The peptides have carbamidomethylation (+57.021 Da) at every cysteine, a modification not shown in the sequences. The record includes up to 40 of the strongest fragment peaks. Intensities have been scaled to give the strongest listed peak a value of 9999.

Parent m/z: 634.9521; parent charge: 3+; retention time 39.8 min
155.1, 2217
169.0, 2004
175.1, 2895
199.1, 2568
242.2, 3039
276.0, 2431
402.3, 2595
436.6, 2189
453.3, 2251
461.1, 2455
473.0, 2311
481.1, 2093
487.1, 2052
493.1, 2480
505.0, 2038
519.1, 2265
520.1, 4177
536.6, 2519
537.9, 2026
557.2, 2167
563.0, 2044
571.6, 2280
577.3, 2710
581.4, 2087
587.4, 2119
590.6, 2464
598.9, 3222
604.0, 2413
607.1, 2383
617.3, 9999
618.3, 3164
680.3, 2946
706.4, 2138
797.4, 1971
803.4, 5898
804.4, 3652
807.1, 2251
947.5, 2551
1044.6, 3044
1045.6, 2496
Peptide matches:
- M[Oxidation]QDEPELPGSPEATETR (near certain)
PTMs: oxidation on M1; Elemental formula: C77H123N21O33S; Calculated mass: 1901.8313 Da; Organism: Mus musculus; Measured neutral mass: 1901.834 Da; Stretches of unproven order: M1-E4, E6-L7, G9-S10, A13-T16
Peak assignments: y1 (175.1), b2 or y2 (276.0), y7 2+ (402.3), b4 (520.1), y5 (577.3), b5 (617.3), b5 isotope (618.3), y6 (706.4), y7 (803.4), y7 isotope (804.4), y9 (947.5), y10 (1044.6), y10 isotope (1045.6)

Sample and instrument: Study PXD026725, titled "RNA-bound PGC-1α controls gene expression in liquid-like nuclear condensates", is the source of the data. The sample was prepared from Mus musculus. Proteins were digested with trypsin. Low-resolution MS/MS; allow 0.5 m/z on fragment masses.